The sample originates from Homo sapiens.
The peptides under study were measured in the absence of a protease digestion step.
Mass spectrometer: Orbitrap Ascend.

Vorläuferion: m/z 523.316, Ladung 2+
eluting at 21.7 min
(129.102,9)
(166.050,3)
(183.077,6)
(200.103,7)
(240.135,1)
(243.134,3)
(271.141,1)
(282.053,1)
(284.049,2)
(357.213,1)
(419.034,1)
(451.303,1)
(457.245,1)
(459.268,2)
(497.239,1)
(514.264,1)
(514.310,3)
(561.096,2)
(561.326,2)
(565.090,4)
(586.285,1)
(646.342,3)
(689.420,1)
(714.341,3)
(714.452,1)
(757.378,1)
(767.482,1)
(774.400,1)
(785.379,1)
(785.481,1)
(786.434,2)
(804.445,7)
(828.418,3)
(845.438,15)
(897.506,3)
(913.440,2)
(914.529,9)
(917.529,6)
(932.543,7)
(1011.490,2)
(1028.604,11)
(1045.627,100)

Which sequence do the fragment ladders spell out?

At charge 2+, a precursor m/z of 523.316 gives a neutral mass of 1044.617 Da.

y series, read from the C-terminus, starting from water plus a proton (19.018):
y ion 561.326: +542.308 = a gap, not read here
y ion 689.420: +128.094 = K
y ion 804.445: +115.025 = D
y ion 917.529: +113.084 = L/I
Subtract the last y ion from the whole peptide (MH+): 128.10 = K

b ions: N-terminus first, starting mass one proton (1.007):
b ion 357.213: +356.206 = a gap, not read here
b ion 714.452: +357.239 = a gap, not read here
b ion 785.481: +71.029 = A
b ion 914.529: +129.048 = E
Step from the final b ion to the whole peptide (MH+ - H2O): 113.09 = L/I

Between the cleavages of b 714.452 and y 561.326, by the precursor mass: 229.15 = a gap that could be K + T

Partial sequence: KLDK{229.15}AEL. I and L are not distinguished.

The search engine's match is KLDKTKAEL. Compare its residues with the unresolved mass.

TK accounts for the 229.15 gap (calc. 229.143).
Whole peptide: calculated 1044.618 Da, measured 1044.617.

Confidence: very strong, 99%
Matched peaks: {"y2-18": 243.13, "b3": 357.21, "y8^2+": 459.27, "precursor-18^2+": 514.31, "y5": 561.33, "y6": 689.42, "b6": 714.45, "b7-18": 767.48, "b7": 785.48, "y7-18": 786.43, "y7": 804.45, "b8-17": 897.51, "b8": 914.53, "y8": 917.53, "precursor": 1045.63}